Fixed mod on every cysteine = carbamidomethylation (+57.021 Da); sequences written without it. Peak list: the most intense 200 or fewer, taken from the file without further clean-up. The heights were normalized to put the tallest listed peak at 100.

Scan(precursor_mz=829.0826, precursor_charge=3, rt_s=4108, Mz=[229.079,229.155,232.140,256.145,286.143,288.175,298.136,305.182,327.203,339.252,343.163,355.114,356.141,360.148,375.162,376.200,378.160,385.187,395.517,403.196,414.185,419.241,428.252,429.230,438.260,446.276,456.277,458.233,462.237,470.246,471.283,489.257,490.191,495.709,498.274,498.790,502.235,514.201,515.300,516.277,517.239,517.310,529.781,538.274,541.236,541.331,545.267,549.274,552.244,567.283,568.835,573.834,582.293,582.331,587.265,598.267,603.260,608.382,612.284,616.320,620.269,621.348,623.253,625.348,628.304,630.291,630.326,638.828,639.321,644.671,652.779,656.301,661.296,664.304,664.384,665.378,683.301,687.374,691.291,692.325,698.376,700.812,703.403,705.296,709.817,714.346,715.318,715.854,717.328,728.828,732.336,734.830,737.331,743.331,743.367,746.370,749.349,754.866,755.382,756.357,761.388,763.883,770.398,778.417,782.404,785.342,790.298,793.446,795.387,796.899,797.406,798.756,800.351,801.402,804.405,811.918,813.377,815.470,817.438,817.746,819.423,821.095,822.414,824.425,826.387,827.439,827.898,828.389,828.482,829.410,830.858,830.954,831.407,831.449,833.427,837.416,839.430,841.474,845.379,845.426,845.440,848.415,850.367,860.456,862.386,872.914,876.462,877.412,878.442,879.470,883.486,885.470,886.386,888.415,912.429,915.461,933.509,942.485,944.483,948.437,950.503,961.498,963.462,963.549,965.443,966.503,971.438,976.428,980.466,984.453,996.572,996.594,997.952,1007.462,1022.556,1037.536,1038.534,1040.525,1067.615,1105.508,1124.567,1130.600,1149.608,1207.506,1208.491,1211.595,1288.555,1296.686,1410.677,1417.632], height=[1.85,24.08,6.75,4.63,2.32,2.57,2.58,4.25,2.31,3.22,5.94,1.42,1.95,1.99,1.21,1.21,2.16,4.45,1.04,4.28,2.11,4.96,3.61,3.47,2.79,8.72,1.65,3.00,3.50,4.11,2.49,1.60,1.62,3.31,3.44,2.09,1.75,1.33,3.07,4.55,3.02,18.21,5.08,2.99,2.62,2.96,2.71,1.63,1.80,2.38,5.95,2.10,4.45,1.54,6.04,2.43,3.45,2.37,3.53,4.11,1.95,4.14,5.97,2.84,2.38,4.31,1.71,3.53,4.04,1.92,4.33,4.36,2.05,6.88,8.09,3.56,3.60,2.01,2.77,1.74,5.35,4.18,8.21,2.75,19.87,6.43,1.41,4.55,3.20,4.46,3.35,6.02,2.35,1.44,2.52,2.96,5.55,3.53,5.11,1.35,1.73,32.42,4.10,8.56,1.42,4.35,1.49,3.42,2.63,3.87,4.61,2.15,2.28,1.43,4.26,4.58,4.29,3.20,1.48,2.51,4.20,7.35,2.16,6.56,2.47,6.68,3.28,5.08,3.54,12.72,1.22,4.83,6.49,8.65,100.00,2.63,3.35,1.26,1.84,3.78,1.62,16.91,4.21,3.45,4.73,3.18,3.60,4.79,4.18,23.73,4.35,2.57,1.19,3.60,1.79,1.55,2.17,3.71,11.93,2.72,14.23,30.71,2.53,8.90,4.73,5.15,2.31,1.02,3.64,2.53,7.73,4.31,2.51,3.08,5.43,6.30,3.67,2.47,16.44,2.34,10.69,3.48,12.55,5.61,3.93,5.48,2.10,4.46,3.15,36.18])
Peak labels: 567.283 is y5; 714.346 is y6 +F; 877.412 is y7 +Y; 661.296 is y10^2 +WEE; 709.817 is y11^2 +P; 770.398 is b8; 883.486 is b9 +L; 996.572 is b10 +L; 498.790 is b10^2; 1067.615 is b11 +A; 229.155 is y2-17; 549.274 is y5-18; 652.779 is y10-17^2; 700.812 is y11-18^2; 298.136 is b3-17; 573.834 is b12-18^2
Top candidate: GKEGEGVLLLAPWEEYFM(ox)SSVK
P(correct): 90%
Share of listed intensity explained: 11%

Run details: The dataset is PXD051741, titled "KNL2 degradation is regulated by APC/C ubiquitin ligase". The sample is from Arabidopsis thaliana. Conditions of this sample: extract: IgG bead affinity purification, in-gel tryptic digest. Digestion was done with trypsin. Instrument: maXis.